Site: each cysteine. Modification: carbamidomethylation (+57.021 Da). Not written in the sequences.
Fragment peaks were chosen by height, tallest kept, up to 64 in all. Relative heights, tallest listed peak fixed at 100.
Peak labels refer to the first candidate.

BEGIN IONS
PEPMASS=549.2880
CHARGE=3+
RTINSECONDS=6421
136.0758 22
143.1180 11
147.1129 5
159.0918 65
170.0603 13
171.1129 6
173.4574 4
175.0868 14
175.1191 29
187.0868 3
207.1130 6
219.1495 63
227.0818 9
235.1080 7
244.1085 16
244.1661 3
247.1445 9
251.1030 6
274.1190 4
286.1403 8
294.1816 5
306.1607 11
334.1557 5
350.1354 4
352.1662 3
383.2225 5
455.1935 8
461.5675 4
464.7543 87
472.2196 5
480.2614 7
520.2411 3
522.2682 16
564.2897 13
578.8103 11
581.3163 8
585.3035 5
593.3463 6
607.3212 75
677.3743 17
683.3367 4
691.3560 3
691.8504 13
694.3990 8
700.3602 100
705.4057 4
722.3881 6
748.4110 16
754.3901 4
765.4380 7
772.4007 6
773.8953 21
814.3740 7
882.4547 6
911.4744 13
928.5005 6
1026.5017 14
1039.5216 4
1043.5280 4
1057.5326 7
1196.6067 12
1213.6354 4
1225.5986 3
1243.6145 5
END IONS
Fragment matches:
y1: 175.1191
y4: 581.3163
y5: 694.3990
y6: 765.4380
y6(2+): 383.2225
y7: 928.5005
y7(2+): 464.7543
y8: 1043.5280
y8(2+): 522.2682
y9(2+): 578.8103
y10: 1213.6354
y10(2+): 607.3212
y11(2+): 700.3602
y12(2+): 773.8953
b2: 247.1445
y4-NH3: 564.2897
y5-NH3: 677.3743
y6-NH3: 748.4110
y7-NH3: 911.4744
y8-NH3: 1026.5017
y10-NH3: 1196.6067
y11-H2O(2+): 691.3560
y11-NH3(2+): 691.8504
a2: 219.1495
int GL-CO: 143.1180
int GL: 171.1129
int YA-CO: 207.1130
int YA: 235.1080
int WG: 244.1085
int SY: 251.1030
int GLD: 286.1403
int FW-CO: 306.1607
int FW: 334.1557
int DYA: 350.1354
int WGLD: 472.2196
Y immonium: 136.0758
W immonium: 159.0918
Putative peptide: VFWGLDYALSYRR (confidence 99%)
Mods: none; Formula: C79H112N20O19; Error: +0.6 ppm; Cleavages seen: 10 of 12; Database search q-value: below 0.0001; Protein match: V-type ATP synthase alpha chain (ntpA, D5RFM7); Taxon: Fusobacterium nucleatum
Another precursor seems to contribute: KFGFIELNDGSFFK/3 at m/z 550.28, with y1 147.1129, y2 294.1816, b4 480.2614, y5 585.3035, b5 593.3463, b6 722.3881, y7 814.3740

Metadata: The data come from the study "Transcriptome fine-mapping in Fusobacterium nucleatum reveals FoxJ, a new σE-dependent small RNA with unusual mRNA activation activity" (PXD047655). organism=Fusobacterium nucleatum subsp. nucleatum ATCC 23726. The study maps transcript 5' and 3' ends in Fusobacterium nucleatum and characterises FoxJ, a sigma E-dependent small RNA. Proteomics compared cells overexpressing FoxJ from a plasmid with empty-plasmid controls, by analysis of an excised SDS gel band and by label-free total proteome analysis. Sample conditions: strain: ATCC 23726; material: cells; genome: NZ_CP028109.1. Digest: trypsin. Fragmentation: HCD; instrument: Orbitrap Fusion.